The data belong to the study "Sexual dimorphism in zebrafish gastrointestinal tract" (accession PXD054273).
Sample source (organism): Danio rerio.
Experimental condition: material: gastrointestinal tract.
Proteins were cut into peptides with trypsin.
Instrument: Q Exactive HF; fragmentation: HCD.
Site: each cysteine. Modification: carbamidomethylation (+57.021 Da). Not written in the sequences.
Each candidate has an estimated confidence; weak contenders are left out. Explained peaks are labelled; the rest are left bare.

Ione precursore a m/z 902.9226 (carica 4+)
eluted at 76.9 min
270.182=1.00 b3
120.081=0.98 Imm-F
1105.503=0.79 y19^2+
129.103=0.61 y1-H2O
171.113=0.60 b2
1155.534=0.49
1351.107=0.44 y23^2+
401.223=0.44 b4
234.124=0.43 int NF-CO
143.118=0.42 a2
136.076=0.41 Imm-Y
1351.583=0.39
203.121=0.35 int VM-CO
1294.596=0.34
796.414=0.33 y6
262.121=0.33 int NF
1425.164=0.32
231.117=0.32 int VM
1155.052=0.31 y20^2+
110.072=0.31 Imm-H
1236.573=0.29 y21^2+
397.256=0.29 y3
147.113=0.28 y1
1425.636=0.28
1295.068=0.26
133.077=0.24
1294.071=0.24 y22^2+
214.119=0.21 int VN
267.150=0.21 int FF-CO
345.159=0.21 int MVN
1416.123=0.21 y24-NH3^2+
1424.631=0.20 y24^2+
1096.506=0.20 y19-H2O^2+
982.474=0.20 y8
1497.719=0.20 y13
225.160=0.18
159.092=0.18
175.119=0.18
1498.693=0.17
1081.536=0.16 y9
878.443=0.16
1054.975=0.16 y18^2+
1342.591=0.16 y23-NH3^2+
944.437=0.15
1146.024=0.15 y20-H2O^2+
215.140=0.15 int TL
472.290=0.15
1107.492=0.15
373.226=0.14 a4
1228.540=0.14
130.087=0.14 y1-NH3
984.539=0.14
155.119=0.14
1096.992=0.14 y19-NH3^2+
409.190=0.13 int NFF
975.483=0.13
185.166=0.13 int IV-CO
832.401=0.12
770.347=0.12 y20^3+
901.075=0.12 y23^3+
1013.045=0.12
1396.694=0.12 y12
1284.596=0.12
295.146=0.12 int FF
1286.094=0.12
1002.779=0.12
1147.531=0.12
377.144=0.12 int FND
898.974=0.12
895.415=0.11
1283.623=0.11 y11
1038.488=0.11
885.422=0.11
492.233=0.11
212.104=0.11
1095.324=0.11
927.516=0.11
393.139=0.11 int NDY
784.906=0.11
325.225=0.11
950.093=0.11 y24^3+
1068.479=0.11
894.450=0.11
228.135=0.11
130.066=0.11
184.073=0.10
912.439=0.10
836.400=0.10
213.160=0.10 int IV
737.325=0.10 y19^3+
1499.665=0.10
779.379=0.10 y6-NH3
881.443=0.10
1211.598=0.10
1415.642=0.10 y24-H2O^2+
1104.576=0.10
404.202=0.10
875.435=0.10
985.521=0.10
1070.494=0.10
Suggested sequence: GIVMVNFFNDYVTCNEHATLSDVADHFDHIK
Probability: 99%
Modified residues: only the fixed ones
Monoisotopic mass: 3607.6500 Da
Error: +3.1 ppm
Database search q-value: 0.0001
Source protein: Dipeptidase (dpep1, F1QFU9)
Taxon: Danio rerio
Observed mass: 3607.661 Da
Order taken from the database: G1-I2, V5-F7, C14-A18, S21-D22, A24-D25, H26-D28, H29-I30